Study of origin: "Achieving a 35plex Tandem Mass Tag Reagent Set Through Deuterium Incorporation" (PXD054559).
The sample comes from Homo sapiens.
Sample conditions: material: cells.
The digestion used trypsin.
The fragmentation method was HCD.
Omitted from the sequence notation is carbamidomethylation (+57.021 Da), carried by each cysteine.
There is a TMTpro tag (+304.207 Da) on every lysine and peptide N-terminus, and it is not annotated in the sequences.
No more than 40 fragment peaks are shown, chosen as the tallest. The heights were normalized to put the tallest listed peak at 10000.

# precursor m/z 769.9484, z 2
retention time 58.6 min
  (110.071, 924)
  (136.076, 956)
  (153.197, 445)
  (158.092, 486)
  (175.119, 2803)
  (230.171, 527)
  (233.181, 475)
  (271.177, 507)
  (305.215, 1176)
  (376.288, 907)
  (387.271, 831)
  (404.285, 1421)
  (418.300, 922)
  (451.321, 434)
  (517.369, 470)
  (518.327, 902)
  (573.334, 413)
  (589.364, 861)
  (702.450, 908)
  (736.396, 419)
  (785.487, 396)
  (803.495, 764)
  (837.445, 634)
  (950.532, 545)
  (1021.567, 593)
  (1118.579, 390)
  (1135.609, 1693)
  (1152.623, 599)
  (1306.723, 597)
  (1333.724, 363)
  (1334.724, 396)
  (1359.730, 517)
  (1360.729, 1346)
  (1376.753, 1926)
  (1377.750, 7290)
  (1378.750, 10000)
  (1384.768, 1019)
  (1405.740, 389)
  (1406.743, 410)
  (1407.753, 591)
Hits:
  VNALTYGEVLR (99%)
Mods: only the fixed ones
Elemental formula: C63[13C]7H116N16[15N]2O20
Precursor error: +2.2 ppm
Intensity explained: 39%
Bonds covered: 8 of 10
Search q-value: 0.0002
Source protein: Engulfment and cell motility protein 3 (ELMO3, Q96BJ8)
Organism: Homo sapiens
Neutral mass: 1537.882 Da
Order not shown by the fragments: G7-E8, V9-L10
Labelled peaks: 175.12 -> y1, 387.27 -> y3, 573.33 -> y5, 736.40 -> y6, 837.45 -> y7, 950.53 -> y8, 1021.57 -> y9, 1135.61 -> y10, 404.29 -> b1, 518.33 -> b2, 589.36 -> b3, 702.45 -> b4, 803.50 -> b5, 1152.62 -> b8, 158.09 -> y1-NH3, 271.18 -> y2-NH3, 1118.58 -> y10-NH3, 785.49 -> b5-H2O, 376.29 -> a1, 136.08 -> immonium Y, 305.22 -> intact tag